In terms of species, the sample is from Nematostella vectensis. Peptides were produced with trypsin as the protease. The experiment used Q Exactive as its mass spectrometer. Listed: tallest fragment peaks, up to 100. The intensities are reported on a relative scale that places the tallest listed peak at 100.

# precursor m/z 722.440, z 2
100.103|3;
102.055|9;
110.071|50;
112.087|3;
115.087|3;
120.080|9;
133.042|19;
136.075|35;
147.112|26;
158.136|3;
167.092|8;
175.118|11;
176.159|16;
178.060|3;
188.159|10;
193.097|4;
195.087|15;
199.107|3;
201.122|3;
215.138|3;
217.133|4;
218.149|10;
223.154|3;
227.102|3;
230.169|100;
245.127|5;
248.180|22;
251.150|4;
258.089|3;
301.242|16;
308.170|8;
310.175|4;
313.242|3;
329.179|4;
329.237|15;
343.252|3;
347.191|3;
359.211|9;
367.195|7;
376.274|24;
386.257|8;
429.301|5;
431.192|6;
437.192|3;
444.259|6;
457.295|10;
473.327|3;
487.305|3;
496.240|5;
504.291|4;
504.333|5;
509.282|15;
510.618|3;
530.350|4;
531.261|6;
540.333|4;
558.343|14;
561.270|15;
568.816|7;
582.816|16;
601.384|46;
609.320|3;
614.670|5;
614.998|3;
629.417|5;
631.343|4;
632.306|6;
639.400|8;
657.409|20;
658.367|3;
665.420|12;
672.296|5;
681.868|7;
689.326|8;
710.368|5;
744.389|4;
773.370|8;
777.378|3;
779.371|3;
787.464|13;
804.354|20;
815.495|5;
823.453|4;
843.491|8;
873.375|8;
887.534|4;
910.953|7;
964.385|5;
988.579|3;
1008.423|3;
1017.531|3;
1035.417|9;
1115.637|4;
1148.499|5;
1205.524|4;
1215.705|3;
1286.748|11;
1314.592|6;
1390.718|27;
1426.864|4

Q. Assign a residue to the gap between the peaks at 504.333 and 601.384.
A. Between the peaks lies a gap of 97.051, matching proline (P), for which the residue mass is 97.053.

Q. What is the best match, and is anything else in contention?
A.
  [+229.1629]-VGATVWPQK[+229.1629] 0.99

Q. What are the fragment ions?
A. whole tag 230.169 | y3 601.384 | y1 376.274 | b5 657.409 | a1 301.242 | b1 329.237 | b4 558.343 | y4 787.464 | b3 457.295 | b2 386.257 | b6 843.491 | b5-H2O 639.400 | a6 815.495 | a5 629.417 | a3 429.301 | y2 504.333 | a4 530.350 | internal GATV 329.179 | b4-H2O 540.333 | y8 1115.637 | y2-NH3 487.305

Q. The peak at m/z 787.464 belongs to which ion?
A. Ion: y4. m/z: 787.464. Corresponds to the last 4 residues (WPQK), charge 1+.

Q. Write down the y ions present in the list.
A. y1, y2, y3, y4 and y8.

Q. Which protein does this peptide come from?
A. procollagen-proline 4-dioxygenase (NEMVEDRAFT_v1g120225, A7SJ24), residues 467 to 475; number of other genes with the same peptide: 1.